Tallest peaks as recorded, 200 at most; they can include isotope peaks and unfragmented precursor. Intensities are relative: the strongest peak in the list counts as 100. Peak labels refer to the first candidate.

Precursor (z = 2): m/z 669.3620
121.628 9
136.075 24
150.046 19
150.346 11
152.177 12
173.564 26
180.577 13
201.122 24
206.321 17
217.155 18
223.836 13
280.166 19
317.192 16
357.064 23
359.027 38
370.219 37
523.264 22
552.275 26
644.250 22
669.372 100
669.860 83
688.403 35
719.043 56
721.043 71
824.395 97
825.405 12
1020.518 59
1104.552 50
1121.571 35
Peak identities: 201.12 (VT internal) | 217.16 (y_2) | 370.22 (b_3) | 552.28 (b_10-H2O²⁺) | 824.40 (b_7) | 825.41 (b_7 iso1) | 1020.52 (b_9) | 1104.55 (b_10-NH3) | 1121.57 (b_10)
Match: RNVPQNDPVTVV
Assignment confidence: high
Mods: none
Elemental formula: C57H96N18O19
Matched intensity: 36%
Source protein: Myeloid cell nuclear differentiation antigen (MNDA, P41218)
Location: 204-215
Neutral mass: 1336.709 Da
Peptide ends: one end was not made by the enzyme

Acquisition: Organism(s): Homo sapiens. Proteomic characterisation of human kidney matrix stones to describe their protein composition. Three stones from patients with nephrolithiasis were each analysed in up to three technical replicate LC-MS/MS runs, without a comparison group. Sample details: material: kidney matrix stone; clinical group: nephrolithiasis; extract: guanidine HCl/EDTA protein extract, tryptic digest. Enzymatic digestion was performed using trypsin. Instrument of acquisition: Orbitrap Fusion.